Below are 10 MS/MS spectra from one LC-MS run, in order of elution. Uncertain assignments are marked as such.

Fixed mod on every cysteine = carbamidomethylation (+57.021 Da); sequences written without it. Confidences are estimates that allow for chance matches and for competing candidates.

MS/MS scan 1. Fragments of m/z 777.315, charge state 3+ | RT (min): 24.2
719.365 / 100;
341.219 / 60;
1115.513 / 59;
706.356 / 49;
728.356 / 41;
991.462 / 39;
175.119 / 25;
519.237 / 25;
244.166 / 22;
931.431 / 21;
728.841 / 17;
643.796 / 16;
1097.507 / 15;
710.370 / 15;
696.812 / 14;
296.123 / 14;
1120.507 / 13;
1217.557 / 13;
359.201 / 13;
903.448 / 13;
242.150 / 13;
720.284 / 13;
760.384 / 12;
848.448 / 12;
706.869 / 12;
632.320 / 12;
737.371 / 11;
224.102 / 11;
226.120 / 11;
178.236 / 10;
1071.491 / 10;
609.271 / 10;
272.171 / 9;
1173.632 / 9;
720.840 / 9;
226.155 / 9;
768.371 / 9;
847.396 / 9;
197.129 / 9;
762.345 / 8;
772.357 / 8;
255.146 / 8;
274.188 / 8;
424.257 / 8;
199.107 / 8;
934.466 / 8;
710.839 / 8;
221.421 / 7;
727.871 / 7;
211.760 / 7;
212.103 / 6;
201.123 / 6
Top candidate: ASGSGSCNAPGS(+79.97)PEGSSQLCSPR (high)
Calculated mass: 2328.9100 Da; Cleavages seen: 10 of 22; Source protein: Bridging integrator 2 (Bin2, D3Z6Q9)
Identified fragments: y1 (175.119), int. APG (226.120), y2-NH3 (255.146), y2 (272.171), y3 (359.201), y4 (519.237), y11++ (609.271), y5 (632.320), y12-H3PO4++ (643.796), y14-H3PO4++ (720.840), y6 (760.384), y7 (847.396), y9 (991.462), y10 (1120.507), y11 (1217.557)

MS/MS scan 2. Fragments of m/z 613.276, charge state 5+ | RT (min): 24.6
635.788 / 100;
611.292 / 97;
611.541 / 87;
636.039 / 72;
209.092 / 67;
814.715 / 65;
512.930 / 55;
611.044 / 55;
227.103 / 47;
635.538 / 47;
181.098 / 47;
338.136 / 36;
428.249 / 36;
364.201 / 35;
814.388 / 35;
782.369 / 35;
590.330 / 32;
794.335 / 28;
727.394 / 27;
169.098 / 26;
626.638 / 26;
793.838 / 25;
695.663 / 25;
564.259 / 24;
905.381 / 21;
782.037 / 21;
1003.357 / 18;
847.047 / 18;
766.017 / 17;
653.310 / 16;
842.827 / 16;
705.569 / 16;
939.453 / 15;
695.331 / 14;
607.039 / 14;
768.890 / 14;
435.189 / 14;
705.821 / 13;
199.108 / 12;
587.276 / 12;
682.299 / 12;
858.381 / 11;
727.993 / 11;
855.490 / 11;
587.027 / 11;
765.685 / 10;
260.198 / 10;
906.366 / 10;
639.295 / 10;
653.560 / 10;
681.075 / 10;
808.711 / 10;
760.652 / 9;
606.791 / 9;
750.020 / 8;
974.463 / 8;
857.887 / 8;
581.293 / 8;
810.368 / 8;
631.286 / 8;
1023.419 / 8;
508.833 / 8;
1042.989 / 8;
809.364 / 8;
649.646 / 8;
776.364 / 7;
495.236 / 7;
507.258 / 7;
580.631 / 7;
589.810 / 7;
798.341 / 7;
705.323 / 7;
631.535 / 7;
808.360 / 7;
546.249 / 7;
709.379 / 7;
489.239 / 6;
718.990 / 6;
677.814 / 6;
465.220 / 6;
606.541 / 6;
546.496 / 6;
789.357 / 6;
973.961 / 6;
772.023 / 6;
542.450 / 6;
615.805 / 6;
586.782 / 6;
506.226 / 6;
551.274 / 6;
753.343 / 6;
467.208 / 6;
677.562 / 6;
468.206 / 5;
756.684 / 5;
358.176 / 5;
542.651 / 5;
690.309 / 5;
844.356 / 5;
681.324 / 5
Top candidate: EPEPAPPYHS(+79.97)PEDSRDHADKHGCIIK (high)
Calculated mass: 3061.3389 Da; Cleavages seen: 12 of 25; Source protein: Potassium voltage-gated channel subfamily KQT member 2 (Kcnq2, Q9Z351)
Identified fragments: a2 (199.108), b2-H2O (209.092), b2 (227.103), y2 (260.198), b3-H2O (338.136), int. PPY (358.176), y6++ (364.201), y7++ (428.249), b4-H2O (435.189), int. HGCI (468.206), int. PPYH (495.236), b5-H2O (506.226), y13+++ (512.930), y14+++ (551.274), y10-NH3++ (581.293), y10++ (589.810), y5 (590.330), y16+++ (626.638), y17+++ (682.299), y6 (727.394), y18+++ (727.993), y13++ (768.890), y21+++ (847.047), y7 (855.490), y16++ (939.453), y17-H3PO4++ (973.961), y17-H3PO4++ isotope (974.463)

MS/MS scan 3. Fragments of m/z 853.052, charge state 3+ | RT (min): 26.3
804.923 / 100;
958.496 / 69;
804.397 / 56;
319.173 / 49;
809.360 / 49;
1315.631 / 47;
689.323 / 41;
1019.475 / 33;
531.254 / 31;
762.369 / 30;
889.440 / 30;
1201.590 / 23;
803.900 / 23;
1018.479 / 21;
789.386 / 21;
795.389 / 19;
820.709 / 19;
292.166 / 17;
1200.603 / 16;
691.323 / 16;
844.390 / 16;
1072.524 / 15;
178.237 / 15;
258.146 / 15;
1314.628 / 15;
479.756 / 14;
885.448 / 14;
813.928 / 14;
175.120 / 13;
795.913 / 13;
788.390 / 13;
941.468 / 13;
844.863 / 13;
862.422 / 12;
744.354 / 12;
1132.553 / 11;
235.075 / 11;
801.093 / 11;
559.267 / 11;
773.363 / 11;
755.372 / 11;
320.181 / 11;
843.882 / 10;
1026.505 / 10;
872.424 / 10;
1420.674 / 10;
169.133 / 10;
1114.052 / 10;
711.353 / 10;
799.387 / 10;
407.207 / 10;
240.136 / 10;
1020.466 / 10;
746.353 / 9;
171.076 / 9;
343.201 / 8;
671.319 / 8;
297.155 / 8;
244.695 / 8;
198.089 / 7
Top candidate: SM(+15.99)ES(+79.97)LRQDSLNQNPVSQRDEK (low) / S(+79.97)M(+15.99)ESLRQDSLNQNPVSQRDEK (very low) / SM(+15.99)ESLRQDS(+79.97)LNQNPVSQRDEK (very low)
Same sequence; the site is what is uncertain.
Source protein: Glutamate receptor ionotropic, NMDA 2A (Grin2a, P35436)
Identified fragments (first sequence): b2-CH4SO (171.076), b2 (235.075), y2-H2O (258.146), y8++ (479.756), y6-H2O (744.354), y6 (762.369), y8-NH3 (941.468), y8 (958.496), y9 (1072.524), y10 (1200.603), y11 (1314.628)

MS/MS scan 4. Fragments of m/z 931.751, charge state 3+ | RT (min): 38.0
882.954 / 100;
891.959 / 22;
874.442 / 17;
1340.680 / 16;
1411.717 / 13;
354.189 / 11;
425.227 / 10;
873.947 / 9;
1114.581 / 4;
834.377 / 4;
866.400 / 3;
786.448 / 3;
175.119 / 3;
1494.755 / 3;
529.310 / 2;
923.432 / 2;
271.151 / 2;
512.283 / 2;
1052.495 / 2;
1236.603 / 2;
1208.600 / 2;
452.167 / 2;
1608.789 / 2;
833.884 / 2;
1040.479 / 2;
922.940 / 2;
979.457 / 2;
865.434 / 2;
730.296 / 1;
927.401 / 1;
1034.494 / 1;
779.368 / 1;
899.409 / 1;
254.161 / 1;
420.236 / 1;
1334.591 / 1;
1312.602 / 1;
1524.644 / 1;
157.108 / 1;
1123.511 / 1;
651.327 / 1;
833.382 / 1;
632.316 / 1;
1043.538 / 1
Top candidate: RPPS(+79.97)PDPNTKVSEEAESQQWDTSK (high)
Calculated mass: 2792.2290 Da; Cleavages seen: 4 of 23; Source protein: Spectrin beta chain, non-erythrocytic 1 (Sptbn1, Q62261)
Identified fragments: b2 (254.161), b4-H3PO4 (420.236), b6-H3PO4 (632.316), b6 (730.296), b15-H2O++ (834.377), y8 (979.457), b20-H3PO4++ (1123.511), y13 (1524.644)

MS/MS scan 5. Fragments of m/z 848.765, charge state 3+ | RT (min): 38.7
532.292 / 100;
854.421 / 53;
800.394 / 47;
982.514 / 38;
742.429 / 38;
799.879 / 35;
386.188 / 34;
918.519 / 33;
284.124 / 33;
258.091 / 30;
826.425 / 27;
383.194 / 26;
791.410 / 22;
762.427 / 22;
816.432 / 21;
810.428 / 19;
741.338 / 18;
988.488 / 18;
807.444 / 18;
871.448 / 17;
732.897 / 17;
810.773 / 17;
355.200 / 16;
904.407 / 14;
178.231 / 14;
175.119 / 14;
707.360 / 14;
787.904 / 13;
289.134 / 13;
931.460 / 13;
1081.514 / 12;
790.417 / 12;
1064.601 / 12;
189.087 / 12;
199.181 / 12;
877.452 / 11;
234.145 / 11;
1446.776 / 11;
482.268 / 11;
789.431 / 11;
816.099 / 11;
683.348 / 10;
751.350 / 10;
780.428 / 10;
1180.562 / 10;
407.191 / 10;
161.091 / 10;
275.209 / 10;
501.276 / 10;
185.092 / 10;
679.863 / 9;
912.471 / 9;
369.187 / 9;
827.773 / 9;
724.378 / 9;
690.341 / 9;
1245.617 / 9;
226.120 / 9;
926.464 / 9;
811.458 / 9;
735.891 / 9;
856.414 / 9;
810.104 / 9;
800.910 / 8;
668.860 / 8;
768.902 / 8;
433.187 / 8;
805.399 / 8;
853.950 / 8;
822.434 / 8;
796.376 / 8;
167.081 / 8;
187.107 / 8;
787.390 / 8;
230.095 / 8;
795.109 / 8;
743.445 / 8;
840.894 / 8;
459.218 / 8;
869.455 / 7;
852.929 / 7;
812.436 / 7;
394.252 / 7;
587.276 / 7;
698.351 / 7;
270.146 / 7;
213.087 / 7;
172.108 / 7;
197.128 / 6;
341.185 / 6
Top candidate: M(+15.99)ERPGPGIKPGEVVATS(+79.97)PLPCKK (high)
Calculated mass: 2543.2641 Da; Cleavages seen: 8 of 22; Source protein: Inositol-3-phosphate synthase 1 (Isyna1, Q9JHU9)
Identified fragments: b2-CH4SO (213.087), y2 (275.209), int. PGE (284.124), b3-CH4SO (369.187), int. PGEV (383.194), int. PCK (386.188), b3 (433.187), y4 (532.292), y14-H3PO4++ (732.897), b7 (741.338), y6 (742.429), b8-CH4SO (790.417), y7-H3PO4 (811.458), parent-H3PO4+++ (816.099), parent-H3PO4+++ isotope (816.432), a8 (826.425), b8 (854.421), b9-CH4SO (918.519), b9 (982.514), y9 (1081.514)

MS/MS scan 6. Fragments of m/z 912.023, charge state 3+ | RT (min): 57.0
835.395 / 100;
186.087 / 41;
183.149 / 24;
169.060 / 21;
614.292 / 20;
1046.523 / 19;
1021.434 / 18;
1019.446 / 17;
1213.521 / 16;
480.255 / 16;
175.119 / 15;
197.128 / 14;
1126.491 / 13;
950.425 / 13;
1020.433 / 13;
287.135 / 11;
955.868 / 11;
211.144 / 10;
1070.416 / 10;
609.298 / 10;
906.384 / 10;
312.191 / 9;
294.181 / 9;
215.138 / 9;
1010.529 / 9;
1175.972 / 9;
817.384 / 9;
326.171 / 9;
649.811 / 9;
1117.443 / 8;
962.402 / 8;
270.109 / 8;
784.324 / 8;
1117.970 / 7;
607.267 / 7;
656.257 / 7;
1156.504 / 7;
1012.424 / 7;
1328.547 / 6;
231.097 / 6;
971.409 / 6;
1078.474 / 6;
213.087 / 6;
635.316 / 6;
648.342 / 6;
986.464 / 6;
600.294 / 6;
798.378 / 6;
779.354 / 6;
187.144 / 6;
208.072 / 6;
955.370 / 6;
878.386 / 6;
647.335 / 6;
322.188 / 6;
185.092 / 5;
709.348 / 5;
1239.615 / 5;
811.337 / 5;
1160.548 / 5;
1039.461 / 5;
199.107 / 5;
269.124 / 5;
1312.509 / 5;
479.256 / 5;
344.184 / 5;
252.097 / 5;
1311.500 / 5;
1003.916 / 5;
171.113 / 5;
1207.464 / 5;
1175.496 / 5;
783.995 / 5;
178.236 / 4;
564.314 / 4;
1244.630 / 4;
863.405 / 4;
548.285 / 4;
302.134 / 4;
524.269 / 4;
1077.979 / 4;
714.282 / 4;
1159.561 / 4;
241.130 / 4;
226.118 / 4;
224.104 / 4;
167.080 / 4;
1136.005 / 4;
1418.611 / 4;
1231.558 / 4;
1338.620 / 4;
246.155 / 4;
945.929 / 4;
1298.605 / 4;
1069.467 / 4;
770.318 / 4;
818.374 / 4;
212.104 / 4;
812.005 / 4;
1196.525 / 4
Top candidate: GQTPLTEGS(+79.97)EDLDGHS(+79.97)DPEESFAR (high) / GQTPLT(+79.97)EGSEDLDGHS(+79.97)DPEESFAR (very low)
Same sequence; the site is what is uncertain.
Calculated mass: 2733.0480 Da; Cleavages seen: 10 of 23; Source protein: Reticulophagy regulator 3 (Retreg3, Q9CQV4)
Identified fragments (first sequence): b2-NH3 (169.060), int. TP-CO (171.113), y1 (175.119), int. PL-CO (183.149), int. DP-CO (185.092), b2 (186.087), int. LT-CO (187.144), int. LT-H2O (197.128), int. TP (199.107), int. PL (211.144), int. DP (213.087), int. LT (215.138), int. TE (231.097), y2 (246.155), b3-H2O (269.124), b3-NH3 (270.109), b3 (287.135), int. TPL-H2O (294.181), int. TPL (312.191), int. LTE-H2O (326.171), int. LTE (344.184), b5-H2O (479.256), y4 (480.255), y11-H3PO4++ (607.267), y5 (609.298), y11++ (656.257), b7-H2O (709.348), y13++ (770.318), y7-H2O (817.384), y7-NH3 (818.374), y7 (835.395), y8 (950.425), y17-H3PO4++ (955.370), y17-H3PO4++ isotope (955.868), y9-H3PO4 (1019.446), y19-H3PO4++ (1070.416), y10-H3PO4 (1156.504), y21-H3PO4++ (1175.496), y11-H3PO4 (1213.521), y11 (1311.500), y11 isotope (1312.509), y12-H3PO4 (1328.547)

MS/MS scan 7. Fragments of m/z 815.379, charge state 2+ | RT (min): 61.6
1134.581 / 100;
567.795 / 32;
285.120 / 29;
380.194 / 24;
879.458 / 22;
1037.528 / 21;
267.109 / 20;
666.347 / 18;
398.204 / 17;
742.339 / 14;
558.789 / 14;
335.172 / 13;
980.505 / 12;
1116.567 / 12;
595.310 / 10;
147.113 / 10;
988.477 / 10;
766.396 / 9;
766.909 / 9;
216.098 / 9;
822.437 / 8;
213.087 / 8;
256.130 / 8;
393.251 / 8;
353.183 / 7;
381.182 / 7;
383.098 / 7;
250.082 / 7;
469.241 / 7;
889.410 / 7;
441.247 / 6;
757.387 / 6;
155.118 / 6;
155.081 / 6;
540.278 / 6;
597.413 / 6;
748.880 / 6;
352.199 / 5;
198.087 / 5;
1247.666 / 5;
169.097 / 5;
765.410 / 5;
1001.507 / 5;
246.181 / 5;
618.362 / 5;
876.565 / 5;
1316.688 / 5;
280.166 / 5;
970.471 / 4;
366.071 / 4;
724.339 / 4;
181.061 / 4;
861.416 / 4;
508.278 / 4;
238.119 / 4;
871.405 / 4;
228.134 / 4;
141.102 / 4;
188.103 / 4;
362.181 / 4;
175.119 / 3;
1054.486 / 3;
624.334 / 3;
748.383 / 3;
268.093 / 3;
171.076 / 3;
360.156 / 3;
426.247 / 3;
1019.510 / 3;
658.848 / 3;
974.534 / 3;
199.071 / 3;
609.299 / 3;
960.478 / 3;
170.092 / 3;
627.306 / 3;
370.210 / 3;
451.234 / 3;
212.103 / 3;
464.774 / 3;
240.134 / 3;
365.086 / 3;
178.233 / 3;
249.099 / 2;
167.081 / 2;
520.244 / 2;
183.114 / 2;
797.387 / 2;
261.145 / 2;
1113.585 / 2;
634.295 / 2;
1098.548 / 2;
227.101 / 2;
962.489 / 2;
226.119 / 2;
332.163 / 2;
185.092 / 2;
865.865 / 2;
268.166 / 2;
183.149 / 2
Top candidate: QSS(+79.97)LPGTGGVASDFVK (very high)
Calculated mass: 1628.7447 Da; Cleavages seen: 14 of 15; Source protein: Serine/threonine-protein kinase WNK2 (Wnk2, Q3UH66)
Identified fragments: y1 (147.113), int. PG (155.081), a2 (188.103), b2-H2O (198.087), b2-NH3 (199.071), b2 (216.098), int. GVA (228.134), int. PGT-H2O (238.119), y2 (246.181), int. PGT (256.130), int. LPG (268.166), b3-H3PO4 (285.120), b3-H2O (365.086), b3-NH3 (366.071), b3 (383.098), y3 (393.251), b4-H3PO4 (398.204), int. PGTGGV (469.241), y4 (508.278), y12-H2O++ (558.789), y12++ (567.795), y5 (595.310), y13++ (624.334), y14-H3PO4++ (658.848), y6 (666.347), y15-H2O++ (742.339), y7-NH3 (748.383), y7 (765.410), parent-H3PO4++ (766.396), y8 (822.437), y9 (879.458), y10-H2O (962.489), y10 (980.505), y11-H2O (1019.510), y11 (1037.528), y12-H2O (1116.567), y12 (1134.581), y13 (1247.666), y14-H3PO4 (1316.688)

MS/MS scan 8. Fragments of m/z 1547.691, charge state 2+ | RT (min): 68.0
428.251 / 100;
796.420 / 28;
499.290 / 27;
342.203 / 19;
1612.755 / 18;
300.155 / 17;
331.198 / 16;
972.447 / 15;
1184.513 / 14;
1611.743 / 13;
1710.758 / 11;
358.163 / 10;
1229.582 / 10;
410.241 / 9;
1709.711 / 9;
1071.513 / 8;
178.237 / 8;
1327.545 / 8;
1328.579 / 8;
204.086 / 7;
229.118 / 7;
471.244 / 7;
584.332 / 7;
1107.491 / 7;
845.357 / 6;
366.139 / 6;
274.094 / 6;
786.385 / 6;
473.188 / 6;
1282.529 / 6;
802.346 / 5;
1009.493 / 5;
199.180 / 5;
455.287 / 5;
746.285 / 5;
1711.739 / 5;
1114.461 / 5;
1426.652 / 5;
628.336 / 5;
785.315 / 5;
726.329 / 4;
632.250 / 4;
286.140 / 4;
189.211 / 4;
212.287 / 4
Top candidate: LIDLEDSADVGEQPGEVGYSGS(+79.97)PAEAPPSK (moderate) / LIDLEDSADVGEQPGEVGYS(+79.97)GSPAEAPPSK (very low)
Same sequence; the site is what is uncertain.
Source protein: RalBP1-associated Eps domain-containing protein 1 (Reps1, O54916)
Identified fragments (first sequence): a2 (199.180), int. ID (229.118), int. ADV (286.140), y3 (331.198), b3 (342.203), int. DLE (358.163), y4-H2O (410.241), y4 (428.251), b4 (455.287), int. IDLE (471.244), int. DLED (473.188), y5 (499.290), b5 (584.332), y6 (628.336), b7 (786.385), y8 (796.420), b9 (972.447), y11-H3PO4 (1009.493), b10 (1071.513), y11 (1107.491), y13-H3PO4 (1229.582), y13 (1327.545), y14 (1426.652), y17-H3PO4 (1611.743), y17-H3PO4 isotope (1612.755), y17 (1709.711)

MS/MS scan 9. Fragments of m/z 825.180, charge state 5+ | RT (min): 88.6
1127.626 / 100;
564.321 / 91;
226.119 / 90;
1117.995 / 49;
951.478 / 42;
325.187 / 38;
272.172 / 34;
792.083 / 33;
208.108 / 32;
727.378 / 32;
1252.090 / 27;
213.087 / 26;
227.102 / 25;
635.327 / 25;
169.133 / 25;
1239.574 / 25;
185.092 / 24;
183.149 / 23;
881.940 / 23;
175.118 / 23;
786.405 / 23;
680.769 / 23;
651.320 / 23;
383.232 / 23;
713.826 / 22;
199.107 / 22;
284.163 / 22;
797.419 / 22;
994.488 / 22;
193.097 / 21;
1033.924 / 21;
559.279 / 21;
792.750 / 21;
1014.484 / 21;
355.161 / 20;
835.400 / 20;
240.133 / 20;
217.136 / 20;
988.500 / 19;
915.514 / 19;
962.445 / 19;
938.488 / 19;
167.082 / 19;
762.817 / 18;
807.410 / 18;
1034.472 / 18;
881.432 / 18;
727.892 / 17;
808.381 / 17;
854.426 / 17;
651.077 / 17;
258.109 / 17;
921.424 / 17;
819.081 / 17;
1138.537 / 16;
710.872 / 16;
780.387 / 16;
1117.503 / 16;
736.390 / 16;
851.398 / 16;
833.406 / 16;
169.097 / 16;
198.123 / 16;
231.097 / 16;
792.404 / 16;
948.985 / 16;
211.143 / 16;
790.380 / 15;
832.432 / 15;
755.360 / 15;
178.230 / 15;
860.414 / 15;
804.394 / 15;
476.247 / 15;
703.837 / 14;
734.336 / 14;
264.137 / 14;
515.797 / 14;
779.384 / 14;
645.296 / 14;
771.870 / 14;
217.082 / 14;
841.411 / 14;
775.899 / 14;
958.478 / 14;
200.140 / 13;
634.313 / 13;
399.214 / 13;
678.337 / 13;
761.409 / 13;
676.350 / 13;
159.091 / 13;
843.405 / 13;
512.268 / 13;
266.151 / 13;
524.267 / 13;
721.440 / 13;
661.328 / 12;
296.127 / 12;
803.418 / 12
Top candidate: IMNQASEFYLASS(+79.97)PPSGSFMDDSAMHIPPGLKPHPER (low) / IMNQASEFYLAS(+79.97)SPPSGSFMDDSAMHIPPGLKPHPER (very low) / IMNQASEFY(+79.97)LASSPPSGSFMDDSAMHIPPGLKPHPER (very low) / IMNQAS(+79.97)EFYLASSPPSGSFMDDSAMHIPPGLKPHPER (very low)
Same sequence; the site is what is uncertain.
Source protein: 5'-AMP-activated protein kinase catalytic subunit alpha-2 (Prkaa2, Q8BRK8)
Identified fragments (first sequence): y1 (175.118), a2 (217.136), y9++ (515.797), y10++ (564.321), y5 (635.327), b6 (645.296), y8-H2O (915.514), b8 (921.424), y17++ (948.985), y18++ (1014.484), y10 (1127.626), y23++ (1252.090)

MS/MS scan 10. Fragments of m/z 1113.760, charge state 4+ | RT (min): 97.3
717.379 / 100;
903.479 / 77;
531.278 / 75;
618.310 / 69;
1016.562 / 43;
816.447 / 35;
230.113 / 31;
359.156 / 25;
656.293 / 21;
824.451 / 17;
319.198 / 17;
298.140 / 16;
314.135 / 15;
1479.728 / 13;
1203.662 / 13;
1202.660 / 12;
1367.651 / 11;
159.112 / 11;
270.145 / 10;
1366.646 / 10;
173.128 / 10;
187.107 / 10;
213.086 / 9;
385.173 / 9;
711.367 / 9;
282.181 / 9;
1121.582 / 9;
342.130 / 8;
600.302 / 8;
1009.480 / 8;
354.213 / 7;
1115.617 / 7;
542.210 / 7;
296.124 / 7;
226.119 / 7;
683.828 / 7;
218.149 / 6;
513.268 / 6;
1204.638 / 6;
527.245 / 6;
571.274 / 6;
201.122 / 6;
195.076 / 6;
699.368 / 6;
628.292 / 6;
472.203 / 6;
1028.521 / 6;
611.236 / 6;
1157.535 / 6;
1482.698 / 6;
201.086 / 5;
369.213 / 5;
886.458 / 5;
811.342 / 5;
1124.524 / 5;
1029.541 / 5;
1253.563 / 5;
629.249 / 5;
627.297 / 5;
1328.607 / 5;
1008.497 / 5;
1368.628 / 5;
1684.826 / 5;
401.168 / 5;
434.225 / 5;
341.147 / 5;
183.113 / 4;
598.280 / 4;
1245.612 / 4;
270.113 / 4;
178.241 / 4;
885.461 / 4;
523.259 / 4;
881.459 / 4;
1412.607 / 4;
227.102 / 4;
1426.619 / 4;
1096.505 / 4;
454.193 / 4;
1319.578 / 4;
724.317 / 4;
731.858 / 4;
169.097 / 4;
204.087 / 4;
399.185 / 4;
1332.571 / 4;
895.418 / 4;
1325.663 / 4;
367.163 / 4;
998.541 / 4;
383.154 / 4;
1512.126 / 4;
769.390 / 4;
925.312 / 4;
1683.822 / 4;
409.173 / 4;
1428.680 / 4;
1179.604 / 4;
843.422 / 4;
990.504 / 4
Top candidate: TQEPAEPQKDELLGFTDQS(+79.97)FS(+79.97)PEDAESLSVLSVVSPDTAK (very low) / TQEPAEPQKDELLGFTDQSFS(+79.97)PEDAES(+79.97)LSVLSVVSPDTAK (very low) / TQEPAEPQKDELLGFT(+79.97)DQSFS(+79.97)PEDAESLSVLSVVSPDTAK (very low) / TQEPAEPQKDELLGFTDQS(+79.97)FSPEDAES(+79.97)LSVLSVVSPDTAK (very low)
Same sequence; the site is what is uncertain.
Source protein: Microtubule-associated protein 1A (Map1a, Q9QYR6)
Identified fragments (first sequence): int. SV-CO (159.112), int. PA (169.097), int. SV (187.107), int. AE (201.086), y2-NH3 (201.122), b2-NH3 (213.086), y2 (218.149), int. PQ (226.119), int. EP (227.102), b2 (230.113), int. PDT-H2O (296.124), int. EPA (298.140), int. PDT (314.135), y3 (319.198), b3-H2O (341.147), b3-NH3 (342.130), int. PQK (354.213), b3 (359.156), int. PDTA (385.173), int. VSPD (399.185), int. SPDT (401.168), y4 (434.225), y5-H2O (513.268), b5 (527.245), y5 (531.278), int. PEDAE (542.210), int. PQKDE (598.280), y6-H2O (600.302), y6 (618.310), a6 (628.292), b6 (656.293), b12++ (683.828), y7-H2O (699.368), int. PQKDEL (711.367), y7 (717.379), b13-NH3++ (731.858), y8 (816.447), y9-H2O (885.461), y9-NH3 (886.458), y9 (903.479), y10 (1016.562), b10 (1124.524), y12 (1202.660), y12 isotope (1203.662), b11 (1253.563), b12 (1366.646), b12 isotope (1367.651), b13 (1479.728), b15 (1683.822), b15 isotope (1684.826)

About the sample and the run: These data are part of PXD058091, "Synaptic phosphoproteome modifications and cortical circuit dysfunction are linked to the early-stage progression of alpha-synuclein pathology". The sample was obtained from Mus musculus. Recorded for this sample: strain: C57; material: sensorimotor cortex homogenate; treatment: monomeric alpha-synuclein (control); time: 3 months post-injection; extract: phosphopeptide enrichment (PolyMAC). Digestion of the proteins employed trypsin. Instrument: Orbitrap Fusion Lumos; fragmentation: HCD.